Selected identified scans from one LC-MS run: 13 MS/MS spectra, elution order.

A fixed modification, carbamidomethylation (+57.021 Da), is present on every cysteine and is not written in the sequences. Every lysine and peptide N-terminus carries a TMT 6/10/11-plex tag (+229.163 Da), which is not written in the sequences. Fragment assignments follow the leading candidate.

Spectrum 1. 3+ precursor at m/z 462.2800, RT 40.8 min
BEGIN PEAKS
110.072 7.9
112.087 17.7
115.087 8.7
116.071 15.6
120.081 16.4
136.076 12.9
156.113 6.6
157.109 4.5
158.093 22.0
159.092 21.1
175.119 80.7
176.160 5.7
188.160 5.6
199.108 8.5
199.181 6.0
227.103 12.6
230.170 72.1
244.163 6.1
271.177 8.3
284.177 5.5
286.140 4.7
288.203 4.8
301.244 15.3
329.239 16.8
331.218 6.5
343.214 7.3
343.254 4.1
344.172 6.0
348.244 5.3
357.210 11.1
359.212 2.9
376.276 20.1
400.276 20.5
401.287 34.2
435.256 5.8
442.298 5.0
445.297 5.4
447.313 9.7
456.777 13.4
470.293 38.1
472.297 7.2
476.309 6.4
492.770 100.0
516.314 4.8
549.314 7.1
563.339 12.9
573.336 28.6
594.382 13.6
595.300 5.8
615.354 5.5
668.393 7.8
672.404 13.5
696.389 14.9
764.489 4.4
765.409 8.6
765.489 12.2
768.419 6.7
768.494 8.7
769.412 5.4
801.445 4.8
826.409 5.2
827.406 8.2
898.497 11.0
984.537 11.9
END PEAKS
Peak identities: 112.09 (immonium R-NH3), 157.11 (y1-H2O+), 158.09 (y1-NH3+), 175.12 (y1+), 199.11 (PE-CO internal), 227.10 (PE internal), 230.17 (intact tag), 244.16 (b2++), 271.18 (y2-NH3+), 284.18 (b3-NH3++), 286.14 (EVG internal), 288.20 (y2+), 331.22 (b1+), 357.21 (b4++), 401.29 (y3+), 435.26 (b6++), 470.29 (b2-NH3+), 492.77 (b7++), 516.31 (y4+), 549.31 (b8++), 573.34 (y5+), 672.40 (y6+), 696.39 (b4-NH3+), 801.45 (y7+), 898.50 (y8+), 984.54 (b7+)
Candidates:
* TRPEVGDLLR	highly likely, 90%
Monoisotopic mass: 1383.8037 Da
Explained intensity: 60%
Precursor neutral mass: 1383.818 Da

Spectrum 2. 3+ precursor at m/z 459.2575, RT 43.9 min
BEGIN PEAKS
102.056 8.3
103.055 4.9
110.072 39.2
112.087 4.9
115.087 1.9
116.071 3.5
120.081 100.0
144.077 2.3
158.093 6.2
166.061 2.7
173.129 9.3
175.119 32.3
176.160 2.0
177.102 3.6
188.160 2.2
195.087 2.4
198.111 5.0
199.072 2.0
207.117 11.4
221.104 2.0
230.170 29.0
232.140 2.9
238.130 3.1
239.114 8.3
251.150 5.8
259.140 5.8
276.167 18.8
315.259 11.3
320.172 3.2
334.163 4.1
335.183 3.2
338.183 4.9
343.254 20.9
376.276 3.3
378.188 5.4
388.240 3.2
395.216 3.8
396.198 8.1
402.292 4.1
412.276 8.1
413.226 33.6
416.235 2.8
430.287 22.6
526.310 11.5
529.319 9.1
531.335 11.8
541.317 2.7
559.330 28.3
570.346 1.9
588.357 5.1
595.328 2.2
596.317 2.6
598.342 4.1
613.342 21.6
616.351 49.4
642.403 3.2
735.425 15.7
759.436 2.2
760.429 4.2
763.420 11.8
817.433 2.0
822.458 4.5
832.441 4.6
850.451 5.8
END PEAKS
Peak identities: 102.06 (immonium E), 110.07 (immonium H), 112.09 (immonium R-NH3), 120.08 (immonium F), 158.09 (y1-NH3+), 175.12 (y1+), 198.11 (y3-H2O++), 207.12 (y3++), 221.10 (HT-H2O internal), 230.17 (intact tag), 239.11 (HT internal), 251.15 (IH internal), 259.14 (y2-NH3+), 276.17 (y2+), 315.26 (a1+), 320.17 (SIH-H2O internal), 338.18 (SIH internal), 343.25 (b1+), 395.22 (y3-H2O+), 396.20 (y3-NH3+), 402.29 (a2+), 412.28 (b2-H2O+), 413.23 (y3+), 430.29 (b2+), 526.31 (y4+), 531.34 (a3+), 541.32 (b3-H2O+), 559.33 (b3+), 588.36 (a4+), 595.33 (y5-H2O+), 596.32 (y5-NH3+), 598.34 (b4-H2O+), 613.34 (y5+), 616.35 (b4+), 735.43 (a5+), 763.42 (b5+), 817.43 (y7+), 822.46 (a6+), 832.44 (b6-H2O+), 850.45 (b6+)
Candidates:
* LSEGFSIHTR	almost certain, 99%
Monoisotopic mass: 1374.7459 Da
Explained intensity: 87%
Precursor neutral mass: 1374.751 Da

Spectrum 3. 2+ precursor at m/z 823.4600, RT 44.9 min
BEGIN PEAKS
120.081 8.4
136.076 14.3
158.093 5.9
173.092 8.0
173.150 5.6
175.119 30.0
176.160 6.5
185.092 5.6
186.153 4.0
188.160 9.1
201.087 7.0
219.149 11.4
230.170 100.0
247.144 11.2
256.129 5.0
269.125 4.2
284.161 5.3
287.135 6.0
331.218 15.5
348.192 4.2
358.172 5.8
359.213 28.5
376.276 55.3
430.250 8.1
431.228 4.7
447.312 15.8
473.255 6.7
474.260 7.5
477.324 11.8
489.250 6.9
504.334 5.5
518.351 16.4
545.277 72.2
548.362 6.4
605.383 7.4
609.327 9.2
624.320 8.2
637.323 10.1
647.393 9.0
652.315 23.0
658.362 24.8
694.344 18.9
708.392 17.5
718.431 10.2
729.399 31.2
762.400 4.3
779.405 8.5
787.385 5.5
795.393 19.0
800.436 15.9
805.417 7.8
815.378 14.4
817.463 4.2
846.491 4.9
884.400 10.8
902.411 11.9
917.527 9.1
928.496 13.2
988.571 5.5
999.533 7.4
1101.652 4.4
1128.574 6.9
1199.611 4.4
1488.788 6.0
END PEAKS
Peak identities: 173.09 (AE-CO internal), 201.09 (AE internal), 230.17 (intact tag), 331.22 (a1+), 359.21 (b1+), 376.28 (y1+), 430.25 (b2+), 447.31 (y2+), 518.35 (y3+), 545.28 (b3+), 647.39 (y4+), 658.36 (b4+), 718.43 (y5+), 729.40 (b5+), 800.44 (b6+), 846.49 (y6+), 917.53 (y7+), 928.50 (b7+), 988.57 (y8+), 999.53 (b8+), 1101.65 (y9+), 1128.57 (b9+), 1199.61 (b10+)
Candidates:
* EADLAAQAEAAK	highly likely, 90%
Monoisotopic mass: 1644.9088 Da
Explained intensity: 56%
Precursor neutral mass: 1644.905 Da

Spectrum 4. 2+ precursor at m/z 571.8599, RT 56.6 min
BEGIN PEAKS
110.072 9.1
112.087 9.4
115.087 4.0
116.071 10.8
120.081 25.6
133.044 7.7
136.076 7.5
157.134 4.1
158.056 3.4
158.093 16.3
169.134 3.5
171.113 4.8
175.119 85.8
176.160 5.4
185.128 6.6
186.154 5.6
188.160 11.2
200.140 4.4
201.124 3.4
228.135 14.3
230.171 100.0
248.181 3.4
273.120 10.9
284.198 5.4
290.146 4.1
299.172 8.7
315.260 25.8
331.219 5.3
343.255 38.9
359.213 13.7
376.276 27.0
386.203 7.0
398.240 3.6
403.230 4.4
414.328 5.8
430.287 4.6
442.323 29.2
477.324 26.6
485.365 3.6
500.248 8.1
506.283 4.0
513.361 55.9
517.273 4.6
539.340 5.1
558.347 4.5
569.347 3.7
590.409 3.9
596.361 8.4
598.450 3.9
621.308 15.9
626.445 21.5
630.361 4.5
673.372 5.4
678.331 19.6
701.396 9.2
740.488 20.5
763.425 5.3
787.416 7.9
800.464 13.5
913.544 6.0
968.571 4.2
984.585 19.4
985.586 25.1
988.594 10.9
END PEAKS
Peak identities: 112.09 (immonium R-NH3), 157.13 (AL-CO internal), 158.09 (y1-NH3+), 171.11 (VA internal), 175.12 (y1+), 185.13 (AL internal), 200.14 (LN-CO internal), 228.14 (LN internal), 230.17 (intact tag), 273.12 (y2-NH3+), 284.20 (VAL internal), 290.15 (y2+), 299.17 (ALN internal), 315.26 (a1+), 343.26 (b1+), 386.20 (y3-NH3+), 398.24 (VALN internal), 403.23 (y3+), 414.33 (a2+), 442.32 (b2+), 485.37 (a3+), 500.25 (y4-NH3+), 513.36 (b3+), 517.27 (y4+), 598.45 (a4+), 626.45 (b4+), 630.36 (y5+), 701.40 (y6+), 740.49 (b5+), 800.46 (y7+)
Candidates:
* LVALNLDR	almost certain, 99%
Monoisotopic mass: 1141.7022 Da
Explained intensity: 62%
Precursor neutral mass: 1141.705 Da

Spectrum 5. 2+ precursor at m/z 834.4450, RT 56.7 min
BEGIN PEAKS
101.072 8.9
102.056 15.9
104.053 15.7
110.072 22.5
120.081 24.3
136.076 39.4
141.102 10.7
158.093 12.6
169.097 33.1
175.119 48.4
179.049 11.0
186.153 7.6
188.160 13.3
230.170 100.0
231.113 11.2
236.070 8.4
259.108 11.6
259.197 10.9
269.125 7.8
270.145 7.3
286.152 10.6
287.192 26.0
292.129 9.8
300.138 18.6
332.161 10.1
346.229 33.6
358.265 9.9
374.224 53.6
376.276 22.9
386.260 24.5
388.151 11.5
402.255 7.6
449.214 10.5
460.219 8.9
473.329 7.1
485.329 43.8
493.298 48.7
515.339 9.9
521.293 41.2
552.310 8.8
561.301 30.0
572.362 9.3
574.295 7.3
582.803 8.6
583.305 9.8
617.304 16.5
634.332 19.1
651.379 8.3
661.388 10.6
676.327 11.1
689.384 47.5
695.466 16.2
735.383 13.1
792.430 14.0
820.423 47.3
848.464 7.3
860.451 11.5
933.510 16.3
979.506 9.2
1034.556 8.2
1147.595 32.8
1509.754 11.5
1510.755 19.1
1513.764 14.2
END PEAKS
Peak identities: 101.07 (immonium Q), 104.05 (immonium M), 120.08 (immonium F), 136.08 (immonium Y), 141.10 (PA-CO internal), 158.09 (y1-NH3+), 169.10 (PA internal), 175.12 (y1+), 230.17 (intact tag), 259.20 (a1+), 270.15 (TPA internal), 286.15 (y2-NH3+), 287.19 (b1+), 292.13 (YQ internal), 300.14 (PAM internal), 332.16 (SFP internal), 346.23 (a2+), 374.22 (b2+), 449.21 (y3-NH3+), 460.22 (PAYQ internal), 493.30 (a3+), 521.29 (b3+), 617.30 (y5-NH3+), 634.33 (y5+), 661.39 (a5+), 689.38 (b5+), 735.38 (y6+), 792.43 (a6+), 820.42 (b6+), 848.46 (y7+), 933.51 (b7+), 979.51 (y8+), 1034.56 (b8+), 1147.60 (y10+)
Candidates:
* GSFPAMITPAYQR	almost certain, 99%
Monoisotopic mass: 1666.8704 Da
Explained intensity: 67%
Precursor neutral mass: 1666.875 Da

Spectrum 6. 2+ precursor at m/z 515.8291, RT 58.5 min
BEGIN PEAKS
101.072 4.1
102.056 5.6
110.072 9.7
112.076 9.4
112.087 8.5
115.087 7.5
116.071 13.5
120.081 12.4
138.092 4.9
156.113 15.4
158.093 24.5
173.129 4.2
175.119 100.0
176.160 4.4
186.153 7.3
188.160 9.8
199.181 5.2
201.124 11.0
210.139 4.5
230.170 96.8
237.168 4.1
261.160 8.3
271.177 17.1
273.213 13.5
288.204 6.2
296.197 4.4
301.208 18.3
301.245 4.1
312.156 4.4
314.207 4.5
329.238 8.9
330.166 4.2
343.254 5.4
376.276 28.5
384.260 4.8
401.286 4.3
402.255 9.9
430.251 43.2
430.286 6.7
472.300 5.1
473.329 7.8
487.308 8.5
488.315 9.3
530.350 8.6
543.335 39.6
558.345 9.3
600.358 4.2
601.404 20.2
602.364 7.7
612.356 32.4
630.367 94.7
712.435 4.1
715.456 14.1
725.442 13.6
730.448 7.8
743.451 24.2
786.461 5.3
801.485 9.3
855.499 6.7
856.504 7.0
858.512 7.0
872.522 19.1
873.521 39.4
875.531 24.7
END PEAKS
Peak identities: 102.06 (immonium E), 112.09 (immonium R-NH3), 158.09 (y1-NH3+), 173.13 (LS-CO internal), 175.12 (y1+), 201.12 (LS internal), 230.17 (intact tag), 271.18 (y2-NH3+), 273.21 (a1+), 288.20 (y2+), 296.20 (LSL-H2O internal), 301.21 (b1+), 312.16 (ELS-H2O internal), 314.21 (LSL internal), 330.17 (ELS internal), 384.26 (y3-NH3+), 401.29 (y3+), 402.26 (a2+), 430.25 (b2+), 488.32 (y4+), 543.34 (b3+), 601.40 (y5+), 612.36 (b4-H2O+), 630.37 (b4+), 712.44 (y6-H2O+), 715.46 (a5+), 725.44 (b5-H2O+), 730.45 (y6+), 743.45 (b5+)
Candidates:
* AELSLLR	almost certain, 99%
Monoisotopic mass: 1029.6385 Da
Explained intensity: 65%
Precursor neutral mass: 1029.644 Da

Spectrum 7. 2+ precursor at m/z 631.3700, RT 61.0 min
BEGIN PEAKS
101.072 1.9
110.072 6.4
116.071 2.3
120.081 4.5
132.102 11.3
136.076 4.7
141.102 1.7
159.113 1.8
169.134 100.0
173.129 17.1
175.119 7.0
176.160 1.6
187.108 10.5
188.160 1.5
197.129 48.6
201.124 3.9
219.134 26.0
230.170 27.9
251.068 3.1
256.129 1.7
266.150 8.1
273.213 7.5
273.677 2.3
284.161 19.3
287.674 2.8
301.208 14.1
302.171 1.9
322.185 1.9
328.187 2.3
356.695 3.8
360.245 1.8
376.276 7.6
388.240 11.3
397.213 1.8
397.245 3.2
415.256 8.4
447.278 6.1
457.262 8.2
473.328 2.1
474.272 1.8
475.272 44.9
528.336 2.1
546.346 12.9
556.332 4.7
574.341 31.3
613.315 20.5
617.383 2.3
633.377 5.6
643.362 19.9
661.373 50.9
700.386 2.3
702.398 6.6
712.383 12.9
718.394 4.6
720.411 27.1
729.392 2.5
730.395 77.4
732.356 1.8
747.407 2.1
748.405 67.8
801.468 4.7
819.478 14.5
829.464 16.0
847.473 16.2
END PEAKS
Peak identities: 132.10 (y1+), 159.11 (SV-CO internal), 169.13 (VP-CO internal), 187.11 (SV internal), 197.13 (VP internal), 201.12 (y2-H2O+), 219.13 (y2+), 230.17 (intact tag), 266.15 (SVP-H2O internal), 273.21 (a1+), 284.16 (SVP internal), 301.21 (b1+), 360.25 (a2+), 388.24 (b2+), 397.25 (y4-H2O+), 415.26 (y4+), 447.28 (a3+), 457.26 (b3-H2O+), 475.27 (b3+), 546.35 (a4+), 556.33 (b4-H2O+), 574.34 (b4+), 633.38 (a5+), 643.36 (b5-H2O+), 661.37 (b5+), 720.41 (a6+), 730.40 (b6-H2O+), 748.41 (b6+), 819.48 (a7+), 829.46 (b7-H2O+), 847.47 (b7+)
Candidates:
* ASSVSSVPVSI	highly likely, 90%
Monoisotopic mass: 1260.7128 Da
Explained intensity: 83%
Precursor neutral mass: 1260.725 Da

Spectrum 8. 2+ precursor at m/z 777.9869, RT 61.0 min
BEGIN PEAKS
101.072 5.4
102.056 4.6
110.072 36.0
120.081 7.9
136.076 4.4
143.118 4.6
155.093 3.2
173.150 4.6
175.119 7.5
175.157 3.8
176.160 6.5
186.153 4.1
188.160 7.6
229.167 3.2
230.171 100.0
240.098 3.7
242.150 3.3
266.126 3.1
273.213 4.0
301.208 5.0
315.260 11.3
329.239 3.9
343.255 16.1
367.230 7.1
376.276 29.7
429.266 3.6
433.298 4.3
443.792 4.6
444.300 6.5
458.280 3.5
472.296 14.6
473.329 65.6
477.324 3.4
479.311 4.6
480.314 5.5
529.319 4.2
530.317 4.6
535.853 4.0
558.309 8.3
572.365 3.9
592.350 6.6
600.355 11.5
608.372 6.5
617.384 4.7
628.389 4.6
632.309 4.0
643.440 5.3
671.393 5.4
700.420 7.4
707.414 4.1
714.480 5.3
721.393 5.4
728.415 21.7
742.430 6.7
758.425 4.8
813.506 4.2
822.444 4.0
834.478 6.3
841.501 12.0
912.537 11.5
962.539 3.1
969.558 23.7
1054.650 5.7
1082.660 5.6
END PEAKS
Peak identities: 101.07 (immonium Q), 102.06 (immonium E), 230.17 (intact tag), 242.15 (LAG internal), 315.26 (a1+), 343.26 (b1+), 376.28 (y1+), 444.30 (a2+), 472.30 (b2+), 473.33 (y2+), 572.37 (a3+), 600.36 (b3+), 643.44 (y4+), 700.42 (a4+), 714.48 (y5+), 728.42 (b4+), 813.51 (a5+), 841.50 (b5+), 912.54 (b6+), 969.56 (b7+)
Candidates:
* LEQQLAGIPK	almost certain, 99%
Monoisotopic mass: 1553.9547 Da
Explained intensity: 59%
Precursor neutral mass: 1553.959 Da
Looks chimeric with: VEAVNM[Oxidation]AEGIIHDTETK, 3+, precursor 777.75. Ions: 458.28 (b2+), 477.32 (y2+), 529.32 (b3+), 628.39 (b4+), 707.41 (y4+), 742.43 (b5+), 822.44 (y5+)

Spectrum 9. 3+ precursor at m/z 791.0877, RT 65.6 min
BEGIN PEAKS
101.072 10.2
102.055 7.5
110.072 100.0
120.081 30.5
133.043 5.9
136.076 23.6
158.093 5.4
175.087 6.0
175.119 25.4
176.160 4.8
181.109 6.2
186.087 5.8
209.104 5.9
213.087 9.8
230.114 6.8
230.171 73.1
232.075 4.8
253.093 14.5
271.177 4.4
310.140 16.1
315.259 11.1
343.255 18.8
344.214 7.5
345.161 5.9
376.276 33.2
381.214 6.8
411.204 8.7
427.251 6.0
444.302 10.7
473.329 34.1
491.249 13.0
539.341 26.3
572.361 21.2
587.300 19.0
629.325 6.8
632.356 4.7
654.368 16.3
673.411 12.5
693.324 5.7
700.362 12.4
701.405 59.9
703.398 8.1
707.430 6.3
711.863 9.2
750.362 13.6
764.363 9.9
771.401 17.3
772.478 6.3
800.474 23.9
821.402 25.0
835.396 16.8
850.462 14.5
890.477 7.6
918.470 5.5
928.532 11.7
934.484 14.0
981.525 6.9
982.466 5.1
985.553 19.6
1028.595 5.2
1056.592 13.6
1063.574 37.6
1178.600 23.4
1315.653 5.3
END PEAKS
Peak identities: 101.07 (immonium Q), 102.06 (immonium E), 110.07 (immonium H), 120.08 (immonium F), 133.04 (immonium C(cam)), 158.09 (y1-NH3+), 175.12 (y1+), 181.11 (AH-CO internal), 186.09 (QG internal), 209.10 (AH internal), 230.11 (TQ internal), 230.17 (intact tag), 232.08 (CA internal), 253.09 (HD internal), 271.18 (y2-NH3+), 315.26 (a1+), 343.26 (b1+), 345.16 (ALC internal), 444.30 (b2+), 572.36 (b3+), 632.36 (y5+), 673.41 (a4+), 701.41 (b4+), 703.40 (y6+), 711.86 (b12++), 772.48 (a5+), 800.47 (b5+), 850.46 (y7+), 928.53 (b6+), 985.55 (b7+), 1028.60 (a8+), 1056.59 (b8+), 1063.57 (y10+), 1178.60 (y11+), 1315.65 (y12+)
Candidates:
* ITQEVQGAHDGGVFALCALR	almost certain, 99%
Monoisotopic mass: 2370.2317 Da
Explained intensity: 62%
Precursor neutral mass: 2370.241 Da

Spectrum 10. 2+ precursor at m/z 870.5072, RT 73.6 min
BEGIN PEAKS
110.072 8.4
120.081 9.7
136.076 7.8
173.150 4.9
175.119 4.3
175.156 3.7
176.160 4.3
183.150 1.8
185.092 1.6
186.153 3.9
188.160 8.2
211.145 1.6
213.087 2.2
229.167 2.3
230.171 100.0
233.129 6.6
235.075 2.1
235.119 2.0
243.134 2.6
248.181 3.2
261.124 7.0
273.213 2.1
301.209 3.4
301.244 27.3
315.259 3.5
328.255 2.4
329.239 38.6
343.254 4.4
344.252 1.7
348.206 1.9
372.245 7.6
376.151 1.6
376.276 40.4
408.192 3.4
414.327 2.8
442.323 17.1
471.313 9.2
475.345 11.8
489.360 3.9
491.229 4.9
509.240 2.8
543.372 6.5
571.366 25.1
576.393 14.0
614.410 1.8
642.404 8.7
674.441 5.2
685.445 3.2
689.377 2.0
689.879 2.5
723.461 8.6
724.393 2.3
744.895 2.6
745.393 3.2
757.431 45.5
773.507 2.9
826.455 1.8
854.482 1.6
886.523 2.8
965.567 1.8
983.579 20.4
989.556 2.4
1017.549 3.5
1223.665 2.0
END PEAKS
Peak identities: 120.08 (immonium F), 136.08 (immonium Y), 185.09 (DP-CO internal), 213.09 (DP internal), 230.17 (intact tag), 233.13 (PY-CO internal), 243.13 (LE internal), 261.12 (PY internal), 301.24 (a1+), 329.24 (b1+), 376.15 (DPY internal), 376.28 (y1+), 408.19 (PYF internal), 414.33 (a2+), 442.32 (b2+), 475.35 (y2+), 509.24 (PYFT internal), 543.37 (a3+), 571.37 (b3+), 576.39 (y3+), 614.41 (a4+), 642.40 (b4+), 723.46 (y4+), 757.43 (b5+), 854.48 (b6+), 886.52 (y5+), 965.57 (y6-H2O+), 983.58 (y6+), 989.56 (a7+), 1017.55 (b7+)
Candidates:
* VLEADPYFTVK	almost certain, 99%
Monoisotopic mass: 1738.9911 Da
Explained intensity: 78%
Precursor neutral mass: 1739.000 Da

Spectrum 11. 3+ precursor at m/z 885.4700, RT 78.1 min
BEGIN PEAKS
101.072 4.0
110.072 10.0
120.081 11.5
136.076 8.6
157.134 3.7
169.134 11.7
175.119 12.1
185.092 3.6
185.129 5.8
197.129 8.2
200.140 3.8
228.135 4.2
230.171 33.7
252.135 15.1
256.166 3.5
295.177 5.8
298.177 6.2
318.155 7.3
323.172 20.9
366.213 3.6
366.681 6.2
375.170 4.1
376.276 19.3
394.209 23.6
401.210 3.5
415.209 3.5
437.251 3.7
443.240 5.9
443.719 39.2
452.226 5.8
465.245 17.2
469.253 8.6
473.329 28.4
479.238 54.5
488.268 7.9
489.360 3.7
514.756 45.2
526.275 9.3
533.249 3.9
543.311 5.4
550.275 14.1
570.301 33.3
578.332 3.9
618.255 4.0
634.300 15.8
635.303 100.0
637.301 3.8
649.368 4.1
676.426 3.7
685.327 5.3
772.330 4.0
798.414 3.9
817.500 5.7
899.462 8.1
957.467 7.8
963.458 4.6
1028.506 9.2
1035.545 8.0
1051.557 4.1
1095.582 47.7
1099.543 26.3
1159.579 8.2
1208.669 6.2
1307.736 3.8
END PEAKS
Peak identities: 175.12 (y1+), 230.17 (intact tag), 252.14 (PPG internal), 256.17 (AAI internal), 298.18 (PVT internal), 323.17 (PPGA internal), 375.17 (y6++), 394.21 (PPGAA internal), 465.25 (PPGAAA internal), 469.25 (y4-CH4SO+), 488.27 (b3+), 533.25 (y4+), 570.30 (y5-CH4SO+), 634.30 (y5+), 635.30 (b4+), 685.33 (y6-CH4SO+), 798.41 (y7-CH4SO+), 899.46 (y8-CH4SO+), 957.47 (b8+), 963.46 (y8+), 1028.51 (b9+), 1035.55 (b10-CH4SO+), 1095.58 (y10-CH4SO+), 1099.54 (b10+), 1159.58 (y10+), 1208.67 (y11-CH4SO+), 1307.74 (y12-CH4SO+)
Candidates:
* NSGM[Oxidation]PPGAAAIAVLPVTLDTPM[Oxidation]NR	highly likely, 90%
Monoisotopic mass: 2653.3770 Da
Explained intensity: 54%
Precursor neutral mass: 2653.388 Da

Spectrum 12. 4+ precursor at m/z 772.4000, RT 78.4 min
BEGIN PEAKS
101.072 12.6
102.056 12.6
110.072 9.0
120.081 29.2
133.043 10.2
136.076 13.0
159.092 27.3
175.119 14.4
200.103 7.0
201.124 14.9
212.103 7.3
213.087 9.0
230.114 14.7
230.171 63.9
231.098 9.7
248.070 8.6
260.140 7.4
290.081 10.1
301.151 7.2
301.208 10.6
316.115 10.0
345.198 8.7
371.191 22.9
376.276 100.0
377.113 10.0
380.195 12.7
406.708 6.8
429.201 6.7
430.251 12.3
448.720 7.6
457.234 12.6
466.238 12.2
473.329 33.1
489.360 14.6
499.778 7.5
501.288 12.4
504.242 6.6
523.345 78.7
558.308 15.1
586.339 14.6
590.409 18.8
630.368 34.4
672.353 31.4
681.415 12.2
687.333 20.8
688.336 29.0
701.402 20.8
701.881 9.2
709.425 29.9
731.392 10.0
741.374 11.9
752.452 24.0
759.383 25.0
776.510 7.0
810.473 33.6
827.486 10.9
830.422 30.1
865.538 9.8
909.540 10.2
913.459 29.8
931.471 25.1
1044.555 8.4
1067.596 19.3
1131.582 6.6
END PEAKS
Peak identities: 101.07 (immonium Q), 102.06 (immonium E), 120.08 (immonium F), 133.04 (immonium C(cam)), 159.09 (immonium W), 200.10 (QA internal), 201.12 (LS internal), 212.10 (TQ-H2O internal), 213.09 (TE-H2O internal), 230.11 (TQ internal), 230.17 (intact tag), 231.10 (TE internal), 248.07 (SC internal), 290.08 (CE internal), 301.15 (TQA internal), 301.21 (b1+), 376.28 (y1+), 377.11 (SCE internal), 430.25 (b2+), 501.29 (b3+), 523.35 (y2+), 558.31 (b4+), 672.35 (b5+), 709.43 (y3+), 731.39 (a6+), 741.37 (b6-H2O+), 759.38 (b6+), 810.47 (y4+), 830.42 (b7+), 909.54 (y5+), 913.46 (b8-H2O+), 931.47 (b8+), 1044.56 (b9+), 1131.58 (b10+)
Candidates:
* AEAGNSATLSCEVTQAQTEVTWFK	highly likely, 90%
Monoisotopic mass: 3085.5432 Da
Explained intensity: 63%
Precursor neutral mass: 3085.571 Da

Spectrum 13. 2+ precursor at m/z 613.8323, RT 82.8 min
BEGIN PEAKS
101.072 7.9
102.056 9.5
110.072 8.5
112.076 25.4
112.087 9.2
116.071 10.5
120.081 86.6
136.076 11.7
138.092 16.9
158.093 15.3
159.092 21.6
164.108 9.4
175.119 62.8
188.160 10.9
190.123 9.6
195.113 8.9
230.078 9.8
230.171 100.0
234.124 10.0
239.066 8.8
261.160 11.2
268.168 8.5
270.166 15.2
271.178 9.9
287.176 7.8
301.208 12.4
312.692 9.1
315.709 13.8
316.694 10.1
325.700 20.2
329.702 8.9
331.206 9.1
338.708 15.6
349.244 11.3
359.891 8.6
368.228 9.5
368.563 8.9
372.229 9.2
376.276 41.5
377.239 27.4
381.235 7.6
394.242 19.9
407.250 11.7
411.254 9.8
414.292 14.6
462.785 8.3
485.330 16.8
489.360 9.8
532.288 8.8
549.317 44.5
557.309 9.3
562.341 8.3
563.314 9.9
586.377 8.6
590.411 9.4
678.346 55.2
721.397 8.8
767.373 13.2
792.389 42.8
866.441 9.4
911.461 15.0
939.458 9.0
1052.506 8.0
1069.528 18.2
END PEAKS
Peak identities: 112.09 (immonium R-NH3), 120.08 (immonium F), 158.09 (y1-NH3+), 159.09 (immonium W), 175.12 (y1+), 230.17 (intact tag), 271.18 (y2-NH3+), 349.24 (a1+), 377.24 (b1+), 532.29 (y4-NH3+), 549.32 (y4+), 563.31 (b2+), 678.35 (b3+), 792.39 (b4+), 911.46 (a5+), 939.46 (b5+)
Candidates:
* FWDNFLR	almost certain, 99%
Monoisotopic mass: 1225.6447 Da
Explained intensity: 48%
Precursor neutral mass: 1225.650 Da

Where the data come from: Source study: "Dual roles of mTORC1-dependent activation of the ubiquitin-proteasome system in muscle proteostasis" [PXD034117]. The sample is from Mus musculus. Proteomics of mouse muscle with chronic mTORC1 stimulation through muscle-specific Tsc1 deletion, with or without PKB/Akt stimulation, compared with controls. The study tests how mTORC1 drives ubiquitin-proteasome system stimulation and muscle atrophy. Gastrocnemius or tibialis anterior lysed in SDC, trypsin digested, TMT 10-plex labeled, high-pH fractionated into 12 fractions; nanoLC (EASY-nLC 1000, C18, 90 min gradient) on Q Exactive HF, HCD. Experimental condition: material: skeletal muscle. Digestion enzyme: trypsin. MS instrument: Q Exactive HF.